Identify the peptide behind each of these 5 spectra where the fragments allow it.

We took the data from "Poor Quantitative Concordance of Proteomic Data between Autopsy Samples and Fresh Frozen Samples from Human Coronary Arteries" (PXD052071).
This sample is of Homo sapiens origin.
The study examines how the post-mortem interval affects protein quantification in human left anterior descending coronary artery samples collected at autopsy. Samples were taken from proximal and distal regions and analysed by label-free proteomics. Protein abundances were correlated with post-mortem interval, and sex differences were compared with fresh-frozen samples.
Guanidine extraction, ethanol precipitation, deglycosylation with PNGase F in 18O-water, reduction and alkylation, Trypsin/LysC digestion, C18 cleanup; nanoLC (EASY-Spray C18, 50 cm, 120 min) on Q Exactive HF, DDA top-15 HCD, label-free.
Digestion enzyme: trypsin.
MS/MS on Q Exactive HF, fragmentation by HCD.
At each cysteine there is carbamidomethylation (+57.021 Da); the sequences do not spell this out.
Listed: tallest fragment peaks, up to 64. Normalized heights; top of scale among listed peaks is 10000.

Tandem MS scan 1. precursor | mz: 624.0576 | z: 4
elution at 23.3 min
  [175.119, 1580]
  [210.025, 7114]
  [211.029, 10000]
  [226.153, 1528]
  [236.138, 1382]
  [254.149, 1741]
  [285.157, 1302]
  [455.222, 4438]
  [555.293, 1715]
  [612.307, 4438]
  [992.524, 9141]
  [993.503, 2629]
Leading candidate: GPVGPSGPP[+15.9949]GKDGTSGHP[+15.9949]GPIGP[+15.9949]P[+15.9949]GPR - 0.30
Peak assignments: {"175.119": "y1 +R", "555.293": "y5", "612.307": "y6 +G", "992.524": "y10", "254.149": "b3 +GPV", "236.138": "b3-H2O", "226.153": "a3"}

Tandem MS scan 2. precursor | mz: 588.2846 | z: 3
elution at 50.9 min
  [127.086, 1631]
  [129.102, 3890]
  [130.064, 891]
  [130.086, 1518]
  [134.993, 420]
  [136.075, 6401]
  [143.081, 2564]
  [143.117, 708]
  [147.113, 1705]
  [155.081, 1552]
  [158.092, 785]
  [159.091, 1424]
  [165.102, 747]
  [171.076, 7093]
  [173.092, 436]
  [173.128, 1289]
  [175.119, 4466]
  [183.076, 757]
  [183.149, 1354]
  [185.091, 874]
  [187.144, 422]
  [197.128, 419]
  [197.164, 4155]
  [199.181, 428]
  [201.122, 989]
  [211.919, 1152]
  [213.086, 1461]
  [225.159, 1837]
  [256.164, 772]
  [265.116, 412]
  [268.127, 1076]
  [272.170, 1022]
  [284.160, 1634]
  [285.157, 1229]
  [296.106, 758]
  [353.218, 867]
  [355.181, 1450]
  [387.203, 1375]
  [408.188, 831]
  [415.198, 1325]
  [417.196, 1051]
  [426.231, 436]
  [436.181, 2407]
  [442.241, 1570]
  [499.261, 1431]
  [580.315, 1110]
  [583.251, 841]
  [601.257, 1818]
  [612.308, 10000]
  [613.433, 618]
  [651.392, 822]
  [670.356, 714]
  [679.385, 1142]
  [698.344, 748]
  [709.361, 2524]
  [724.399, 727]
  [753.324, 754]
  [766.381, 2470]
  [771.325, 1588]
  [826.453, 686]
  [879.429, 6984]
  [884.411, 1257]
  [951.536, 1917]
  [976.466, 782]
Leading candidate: EGPP[+15.9949]GFP[+15.9949]GLP[+15.9949]GPP[+15.9949]GPP[+15.9949]GR - 0.65; EGPP[+15.9949]GFP[+15.9949]GLP[+15.9949]GPP[+15.9949]GP[+15.9949]PGR - 0.05
Peak assignments for the first candidate: {"175.119": "y1 +R", "442.241": "y4 +PP[+15.9949]G", "499.261": "y5 +G", "612.308": "y6 +P[+15.9949]", "709.361": "y7 +P", "355.181": "y7 2+", "766.381": "y8 +G", "879.429": "y9 +P[+15.9949]", "601.257": "b6", "771.325": "b8 +P[+15.9949]G", "884.411": "b9 +L", "158.092": "y1-NH3", "436.181": "b5-H2O", "583.251": "b6-H2O", "753.324": "b8-H2O", "268.127": "GPP[+15.9949] internal", "284.160": "P[+15.9949]GL internal", "415.198": "PP[+15.9949]GF internal"}

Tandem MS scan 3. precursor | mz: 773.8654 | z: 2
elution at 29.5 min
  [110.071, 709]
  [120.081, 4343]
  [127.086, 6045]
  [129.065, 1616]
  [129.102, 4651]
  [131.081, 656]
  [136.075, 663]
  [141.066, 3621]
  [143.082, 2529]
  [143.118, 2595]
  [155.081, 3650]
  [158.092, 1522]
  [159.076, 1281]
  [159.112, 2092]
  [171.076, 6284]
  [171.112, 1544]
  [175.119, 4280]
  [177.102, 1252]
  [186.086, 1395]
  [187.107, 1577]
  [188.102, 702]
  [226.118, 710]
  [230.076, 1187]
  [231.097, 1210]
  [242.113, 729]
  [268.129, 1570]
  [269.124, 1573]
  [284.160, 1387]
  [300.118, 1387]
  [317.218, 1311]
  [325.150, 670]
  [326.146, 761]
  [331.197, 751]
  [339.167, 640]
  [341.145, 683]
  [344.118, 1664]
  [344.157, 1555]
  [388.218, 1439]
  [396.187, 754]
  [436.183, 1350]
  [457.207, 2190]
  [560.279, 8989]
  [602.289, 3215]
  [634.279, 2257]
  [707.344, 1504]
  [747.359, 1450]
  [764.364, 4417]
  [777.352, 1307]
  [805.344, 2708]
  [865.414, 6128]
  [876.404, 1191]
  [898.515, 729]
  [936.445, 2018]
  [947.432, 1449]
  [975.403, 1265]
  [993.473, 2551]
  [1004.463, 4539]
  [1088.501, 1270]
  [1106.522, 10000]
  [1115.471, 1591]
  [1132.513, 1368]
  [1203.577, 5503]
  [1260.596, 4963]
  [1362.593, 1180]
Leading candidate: GTQGPP[+15.9949]GATGFP[+15.9949]GSAGR - 0.75
Peak assignments: {"175.119": "y1 +R", "560.279": "y6", "707.344": "y7 +F", "764.364": "y8 +G", "865.414": "y9 +T", "936.445": "y10 +A", "993.473": "y11 +G", "1106.522": "y12 +P[+15.9949]", "1203.577": "y13 +P", "602.289": "y13 2+", "1260.596": "y14 +G", "159.076": "b2 +GT", "344.157": "b4 +QG", "158.092": "y1-NH3", "1088.501": "y12-H2O", "141.066": "b2-H2O", "269.124": "b3-H2O", "326.146": "b4-H2O", "131.081": "a2", "127.086": "GP-CO internal", "129.065": "GA internal", "143.082": "P[+15.9949]G-CO internal", "155.081": "GP internal", "171.076": "P[+15.9949]G internal", "186.086": "QG internal", "242.113": "P[+15.9949]GA internal", "268.129": "GPP[+15.9949] internal", "325.150": "GPP[+15.9949]G internal", "339.167": "PP[+15.9949]GA internal", "396.187": "QGPP[+15.9949] internal", "120.081": "imm F"}

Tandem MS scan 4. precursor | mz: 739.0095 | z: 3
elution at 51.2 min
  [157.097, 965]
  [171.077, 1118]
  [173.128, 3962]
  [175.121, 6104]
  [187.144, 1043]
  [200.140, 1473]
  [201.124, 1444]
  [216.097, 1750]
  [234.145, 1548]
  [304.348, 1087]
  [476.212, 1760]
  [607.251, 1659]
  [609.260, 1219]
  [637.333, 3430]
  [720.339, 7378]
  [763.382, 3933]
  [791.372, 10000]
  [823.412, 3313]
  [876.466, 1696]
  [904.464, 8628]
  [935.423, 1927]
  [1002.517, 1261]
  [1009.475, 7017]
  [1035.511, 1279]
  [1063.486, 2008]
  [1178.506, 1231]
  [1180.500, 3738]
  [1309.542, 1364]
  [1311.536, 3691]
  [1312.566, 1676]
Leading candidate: YRGTAGNALMDGASQLMGEN[+0.9840]R via the M+2 peak - 0.70
Peak assignments: {"175.121": "y1 +R", "476.212": "y4 +GEN[+0.9840]", "607.251": "y5 +M", "935.423": "y8 +SQL", "1063.486": "y10 +GA", "1178.506": "y11 +D", "1309.542": "y12 +M", "720.339": "b7", "791.372": "b8 +A", "904.464": "b9 +L", "1035.511": "b10 +M", "763.382": "a8", "876.466": "a9", "216.097": "SQ internal"}

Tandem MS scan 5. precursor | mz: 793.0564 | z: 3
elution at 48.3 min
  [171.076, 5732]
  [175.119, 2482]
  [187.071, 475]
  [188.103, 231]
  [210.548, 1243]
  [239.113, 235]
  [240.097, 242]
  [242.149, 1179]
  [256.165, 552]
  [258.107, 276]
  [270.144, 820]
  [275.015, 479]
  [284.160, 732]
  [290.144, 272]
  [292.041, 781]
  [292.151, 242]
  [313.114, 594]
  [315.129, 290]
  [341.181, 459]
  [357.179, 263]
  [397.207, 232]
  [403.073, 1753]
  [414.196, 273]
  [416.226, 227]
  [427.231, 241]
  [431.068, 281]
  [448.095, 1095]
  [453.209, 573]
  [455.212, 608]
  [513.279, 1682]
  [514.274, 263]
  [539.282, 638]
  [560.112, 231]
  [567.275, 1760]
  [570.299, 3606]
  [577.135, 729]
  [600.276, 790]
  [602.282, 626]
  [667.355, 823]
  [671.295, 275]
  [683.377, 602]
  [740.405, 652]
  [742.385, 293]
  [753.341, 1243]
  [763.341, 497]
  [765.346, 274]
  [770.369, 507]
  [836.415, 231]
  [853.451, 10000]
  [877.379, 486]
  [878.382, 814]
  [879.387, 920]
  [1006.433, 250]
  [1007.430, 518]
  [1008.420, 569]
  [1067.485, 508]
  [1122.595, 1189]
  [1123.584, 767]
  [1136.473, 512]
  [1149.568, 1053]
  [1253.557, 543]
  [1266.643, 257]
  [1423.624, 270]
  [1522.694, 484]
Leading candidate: no peptide assigned